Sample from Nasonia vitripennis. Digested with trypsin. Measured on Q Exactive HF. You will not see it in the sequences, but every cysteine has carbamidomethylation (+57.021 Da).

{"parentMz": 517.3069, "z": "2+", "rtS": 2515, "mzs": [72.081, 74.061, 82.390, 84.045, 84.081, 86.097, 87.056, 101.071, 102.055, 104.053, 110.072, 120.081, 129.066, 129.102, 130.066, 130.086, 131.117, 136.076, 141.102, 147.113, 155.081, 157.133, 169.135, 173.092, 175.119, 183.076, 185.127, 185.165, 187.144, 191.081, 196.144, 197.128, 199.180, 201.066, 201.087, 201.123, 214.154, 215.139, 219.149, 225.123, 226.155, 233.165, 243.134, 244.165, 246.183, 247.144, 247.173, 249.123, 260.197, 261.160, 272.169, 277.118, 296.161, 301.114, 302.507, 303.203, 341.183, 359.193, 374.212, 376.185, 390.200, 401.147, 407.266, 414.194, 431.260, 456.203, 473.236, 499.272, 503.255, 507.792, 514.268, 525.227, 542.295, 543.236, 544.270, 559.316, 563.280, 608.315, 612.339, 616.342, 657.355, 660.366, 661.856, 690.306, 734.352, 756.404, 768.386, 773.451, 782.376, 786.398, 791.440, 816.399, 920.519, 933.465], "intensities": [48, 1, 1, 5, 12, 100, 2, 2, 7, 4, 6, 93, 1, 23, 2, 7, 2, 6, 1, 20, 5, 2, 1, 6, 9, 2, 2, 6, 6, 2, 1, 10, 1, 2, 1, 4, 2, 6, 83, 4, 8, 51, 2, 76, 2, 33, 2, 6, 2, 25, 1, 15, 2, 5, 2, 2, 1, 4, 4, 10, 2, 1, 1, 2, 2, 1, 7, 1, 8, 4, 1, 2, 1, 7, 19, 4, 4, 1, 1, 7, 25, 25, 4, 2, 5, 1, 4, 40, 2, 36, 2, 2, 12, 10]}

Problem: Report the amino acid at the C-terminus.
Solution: K = lysine.

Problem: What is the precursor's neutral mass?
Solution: With 1.00728 as the proton mass, (m/z − 1.00728) × 2 = 1032.599 Da.

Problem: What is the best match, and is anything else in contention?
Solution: IFITQQGVK
Assignment confidence: 0.99

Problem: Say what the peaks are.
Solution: 72.08 V immonium | 74.06 T immonium | 84.05 Q-NH3 immonium | 84.08 K-NH3 immonium | 86.10 L/I immonium | 101.07 Q immonium | 120.08 F immonium | 129.10 y1-H2O | 130.09 y1-NH3 | 147.11 y1 | 187.14 int. IT-CO | 197.13 int. IT-H2O | 215.14 int. IT | 233.17 a2 | 246.18 y2 | 261.16 b2 | 303.20 y3 | 431.26 y4 | 542.30 y5-NH3 | 559.32 y5 | 660.37 y6 | 773.45 y7 | 920.52 y8
Looks chimeric with: VFELANDPK [z=2] - 244.17 y2 | 247.14 b2 | 359.19 y3 | 376.19 b3 | 473.24 y4 | 544.27 y5 | 657.36 y6 | 786.40 y7 | 933.47 y8